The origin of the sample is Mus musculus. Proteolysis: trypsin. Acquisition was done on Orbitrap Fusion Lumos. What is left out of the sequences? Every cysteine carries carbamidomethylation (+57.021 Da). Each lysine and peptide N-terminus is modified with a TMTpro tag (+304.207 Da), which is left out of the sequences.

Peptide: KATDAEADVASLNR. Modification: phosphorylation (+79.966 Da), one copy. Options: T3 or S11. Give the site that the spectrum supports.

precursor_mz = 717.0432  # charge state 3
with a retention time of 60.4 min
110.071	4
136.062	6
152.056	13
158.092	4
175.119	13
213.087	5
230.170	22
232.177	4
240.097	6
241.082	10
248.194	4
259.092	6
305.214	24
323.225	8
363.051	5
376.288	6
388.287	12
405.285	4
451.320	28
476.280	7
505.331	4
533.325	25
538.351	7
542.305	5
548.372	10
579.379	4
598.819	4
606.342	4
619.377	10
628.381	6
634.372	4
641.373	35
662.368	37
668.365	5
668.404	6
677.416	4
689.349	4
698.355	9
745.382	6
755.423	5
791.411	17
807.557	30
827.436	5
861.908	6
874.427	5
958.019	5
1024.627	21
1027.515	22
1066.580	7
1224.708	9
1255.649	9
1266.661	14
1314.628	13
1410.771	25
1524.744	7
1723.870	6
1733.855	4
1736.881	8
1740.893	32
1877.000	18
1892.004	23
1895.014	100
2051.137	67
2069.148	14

b(4) at 1024.627, b(6) at 1224.708 and b(8) at 1410.771: consistent with S11, not with T3. With the modification at S11, the peptide reads KATDAEADVAS(+79.97)LNR.

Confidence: 99%
What each peak is: 175.119 = y(1) | 1024.627 = b(4) | 1224.708 = b(6) | 1410.771 = b(8) | 755.423 = b(9)²⁺ | 158.092 = y(1)-NH3 | 542.305 = y(5)-H3PO4 | 641.373 = y(6)-H3PO4 | 827.436 = y(8)-H3PO4 | 1027.515 = y(10)-H3PO4 | 1314.628 = y(13)-H3PO4 | 305.214 = intact tag